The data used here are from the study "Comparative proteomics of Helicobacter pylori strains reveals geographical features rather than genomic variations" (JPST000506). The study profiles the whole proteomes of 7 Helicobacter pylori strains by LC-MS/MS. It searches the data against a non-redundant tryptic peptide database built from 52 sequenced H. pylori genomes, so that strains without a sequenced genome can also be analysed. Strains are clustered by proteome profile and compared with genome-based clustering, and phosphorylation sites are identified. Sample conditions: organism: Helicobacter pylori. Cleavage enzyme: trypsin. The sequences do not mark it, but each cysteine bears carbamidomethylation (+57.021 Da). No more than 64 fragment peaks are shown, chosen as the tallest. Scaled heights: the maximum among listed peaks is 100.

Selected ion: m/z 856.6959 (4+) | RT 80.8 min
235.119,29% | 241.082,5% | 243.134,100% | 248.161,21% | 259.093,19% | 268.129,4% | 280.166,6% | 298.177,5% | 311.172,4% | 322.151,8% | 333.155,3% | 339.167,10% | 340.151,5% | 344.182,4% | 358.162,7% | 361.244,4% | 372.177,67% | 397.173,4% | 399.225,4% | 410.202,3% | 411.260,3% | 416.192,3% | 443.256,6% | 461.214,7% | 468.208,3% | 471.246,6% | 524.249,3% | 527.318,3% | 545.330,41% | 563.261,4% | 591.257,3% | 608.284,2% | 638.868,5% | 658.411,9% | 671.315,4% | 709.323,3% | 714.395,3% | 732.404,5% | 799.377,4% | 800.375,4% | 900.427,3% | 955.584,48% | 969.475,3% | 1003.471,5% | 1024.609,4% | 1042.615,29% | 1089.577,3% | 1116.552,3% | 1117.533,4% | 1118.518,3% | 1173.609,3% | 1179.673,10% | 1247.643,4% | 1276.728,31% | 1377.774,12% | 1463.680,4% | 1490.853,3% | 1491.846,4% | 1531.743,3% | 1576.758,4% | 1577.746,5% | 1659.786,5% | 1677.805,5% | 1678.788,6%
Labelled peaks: 235.119 is internal-PH, 241.082 is internal-EE-H2O, 243.134 is b2+, 248.161 is y2+, 259.093 is internal-EE, 280.166 is internal-PSI-H2O, 298.177 is internal-PSI, 322.151 is internal-PHS, 333.155 is internal-ANF, 340.151 is internal-EEV-H2O, 344.182 is a3+, 358.162 is internal-EEV, 361.244 is y3+, 372.177 is b3+, 399.225 is internal-PSIT, 411.260 is internal-PSIL, 471.246 is b4+, 527.318 is y5-H2O+, 545.330 is y5+, 638.868 is y12++, 658.411 is y6+, 955.584 is y9+, 1024.609 is y10-H2O+, 1042.615 is y10+, 1117.533 is b11-H2O+, 1118.518 is b11-NH3+, 1179.673 is y11+, 1276.728 is y12+, 1377.774 is y13+, 1490.853 is y14+, 1491.846 is y14+ isotope
Likeliest peptide: IEEVGAANFFGITHDNAFITPHSPSILPSITK
P(correct): 90%
Modifications: none
Calculated monoisotopic mass: 3422.7511 Da
Intensity explained: 79%
Cleavages seen: 13 of 31
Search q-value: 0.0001
Observed mass: 3422.754 Da
Order not fixed by the main ion series: I1-E2, G5-F18, P24-I26, P28-S29, T31-K32